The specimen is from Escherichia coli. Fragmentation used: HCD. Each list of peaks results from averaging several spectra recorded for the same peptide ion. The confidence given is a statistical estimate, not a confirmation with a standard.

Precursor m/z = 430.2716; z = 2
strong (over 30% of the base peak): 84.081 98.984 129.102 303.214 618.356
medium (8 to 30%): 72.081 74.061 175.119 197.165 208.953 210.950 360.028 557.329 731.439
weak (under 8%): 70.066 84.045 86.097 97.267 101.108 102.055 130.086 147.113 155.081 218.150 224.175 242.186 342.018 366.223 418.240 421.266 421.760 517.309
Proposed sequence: KLTVDKR
Probability: 99%
Other candidates: none close
PTMs: none | Chemical formula: C37H70N12O11 | Calculated mass: 858.5287 Da | Matched intensity: 55% | Bond coverage: 6 of 6 | Protein's organism: Escherichia coli
Explained peaks: immonium V 72.081, immonium T 74.061, immonium K-NH3 84.081, immonium L/I 86.097, a1 101.108, y1 175.119, b2-H2O 224.175, b2 242.186, y2 303.214, y6^2 366.223, y3 418.240, prec-H2O^2 421.266, prec-NH3^2 421.760, y4 517.309, b5 557.329, y5 618.356, y6 731.439